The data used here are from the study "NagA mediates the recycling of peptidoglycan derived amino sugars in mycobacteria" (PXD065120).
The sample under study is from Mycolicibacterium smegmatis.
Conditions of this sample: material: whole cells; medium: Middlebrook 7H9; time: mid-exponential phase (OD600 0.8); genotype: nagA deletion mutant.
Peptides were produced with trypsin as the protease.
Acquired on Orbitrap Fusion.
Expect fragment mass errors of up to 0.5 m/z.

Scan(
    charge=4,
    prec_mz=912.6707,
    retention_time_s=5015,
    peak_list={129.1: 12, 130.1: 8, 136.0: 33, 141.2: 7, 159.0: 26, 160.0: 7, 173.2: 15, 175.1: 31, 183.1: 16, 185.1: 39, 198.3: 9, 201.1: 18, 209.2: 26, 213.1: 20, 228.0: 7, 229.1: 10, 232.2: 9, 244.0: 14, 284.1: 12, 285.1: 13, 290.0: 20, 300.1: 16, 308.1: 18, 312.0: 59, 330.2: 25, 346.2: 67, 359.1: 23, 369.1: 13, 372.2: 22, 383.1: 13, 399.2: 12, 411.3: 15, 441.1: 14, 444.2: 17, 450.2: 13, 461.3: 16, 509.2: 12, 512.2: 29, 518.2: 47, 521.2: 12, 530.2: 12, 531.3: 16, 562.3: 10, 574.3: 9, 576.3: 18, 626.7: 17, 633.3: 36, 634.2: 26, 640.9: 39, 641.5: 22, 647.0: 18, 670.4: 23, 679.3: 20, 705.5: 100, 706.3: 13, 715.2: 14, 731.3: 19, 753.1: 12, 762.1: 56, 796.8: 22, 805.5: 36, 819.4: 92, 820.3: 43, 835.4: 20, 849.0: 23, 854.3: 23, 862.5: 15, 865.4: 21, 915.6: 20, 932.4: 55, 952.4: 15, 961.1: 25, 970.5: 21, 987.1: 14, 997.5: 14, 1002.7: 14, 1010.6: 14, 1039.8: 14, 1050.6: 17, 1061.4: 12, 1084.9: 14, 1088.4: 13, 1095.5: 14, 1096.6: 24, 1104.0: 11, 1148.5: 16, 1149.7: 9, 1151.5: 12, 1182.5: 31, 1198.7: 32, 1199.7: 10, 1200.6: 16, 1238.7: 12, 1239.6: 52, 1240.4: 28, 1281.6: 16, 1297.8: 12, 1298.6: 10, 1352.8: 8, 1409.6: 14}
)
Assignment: AHVFHSWSAQEEISPMTVTAAQGSYLWDGDGNR (confident, 99%)
Elemental formula: C160H231N45O52S
Theoretical neutral mass: 3646.6535 Da
Explained intensity: 50%
Organism: Mycolicibacterium smegmatis
Observed mass: 3646.654 Da
Order taken from the database: A1-H2, H5-S6, P15-Q22, G31-N32
Matched peaks: 175.1 [y1], 346.2 [y3], 461.3 [y4], 518.2 [y5], 633.3 [y6], 819.4 [y7], 932.4 [y8], 1095.5 [y9], 1182.5 [y10], 1239.6 [y11], 209.2 [b2], 308.1 [b3], 228.0 [b4^2], 679.3 [b6], 865.4 [b7], 952.4 [b8], 512.2 [b9^2], 1151.5 [b10], 576.3 [b10^2], 640.9 [b11^2], 1409.6 [b12], 705.5 [b12^2], 762.1 [b13^2], 805.5 [b14^2], 444.2 [y4-NH3], 574.3 [b5-H2O], 961.1 [b17-H2O^2], 1010.6 [b18-H2O^2], 1096.6 [b20-H2O^2], 136.0 [Y immonium], 159.0 [W immonium], 820.3 [y7 isotope], 1240.4 [y11 isotope]